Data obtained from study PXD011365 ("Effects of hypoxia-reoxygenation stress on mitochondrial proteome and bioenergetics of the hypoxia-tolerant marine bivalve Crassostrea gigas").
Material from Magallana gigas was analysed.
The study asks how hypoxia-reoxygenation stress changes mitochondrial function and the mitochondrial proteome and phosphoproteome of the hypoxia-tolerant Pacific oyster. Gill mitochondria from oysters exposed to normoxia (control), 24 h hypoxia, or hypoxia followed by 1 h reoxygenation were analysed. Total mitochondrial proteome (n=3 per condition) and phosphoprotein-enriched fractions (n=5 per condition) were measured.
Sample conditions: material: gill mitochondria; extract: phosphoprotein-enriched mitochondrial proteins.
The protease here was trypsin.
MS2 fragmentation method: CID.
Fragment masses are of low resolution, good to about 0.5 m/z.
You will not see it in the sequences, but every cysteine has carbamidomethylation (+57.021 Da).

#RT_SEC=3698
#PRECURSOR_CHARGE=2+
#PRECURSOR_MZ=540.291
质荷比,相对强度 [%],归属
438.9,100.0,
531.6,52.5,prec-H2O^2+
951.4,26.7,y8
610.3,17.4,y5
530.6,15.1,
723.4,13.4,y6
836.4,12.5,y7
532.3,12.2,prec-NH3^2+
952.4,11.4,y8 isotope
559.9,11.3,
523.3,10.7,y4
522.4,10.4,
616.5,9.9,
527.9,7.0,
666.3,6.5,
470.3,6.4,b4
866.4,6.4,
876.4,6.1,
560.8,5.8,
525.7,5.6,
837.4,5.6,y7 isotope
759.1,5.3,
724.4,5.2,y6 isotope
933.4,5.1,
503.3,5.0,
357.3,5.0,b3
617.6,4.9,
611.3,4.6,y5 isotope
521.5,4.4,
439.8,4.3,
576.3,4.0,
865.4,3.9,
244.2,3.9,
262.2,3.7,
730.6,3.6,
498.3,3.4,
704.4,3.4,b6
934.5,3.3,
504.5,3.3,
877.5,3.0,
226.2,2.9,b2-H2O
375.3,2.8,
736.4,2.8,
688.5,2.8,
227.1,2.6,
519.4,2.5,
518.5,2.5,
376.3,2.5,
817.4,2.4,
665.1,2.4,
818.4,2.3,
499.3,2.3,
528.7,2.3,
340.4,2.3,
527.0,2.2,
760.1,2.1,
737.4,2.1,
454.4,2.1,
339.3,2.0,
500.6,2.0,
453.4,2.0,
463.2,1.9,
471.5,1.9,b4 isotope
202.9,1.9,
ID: KDILSFNDK
How sure: 0.99
PTMs: none; Calculated mass: 1078.5659 Da; Intensity explained: 39%; Bond coverage: 6 of 8; Source protein: Protein lap4 (CGI_10025025, K1QIL3); Protein positions: 1565-1573; Protein's organism: Magallana gigas; Measured neutral mass: 1078.567 Da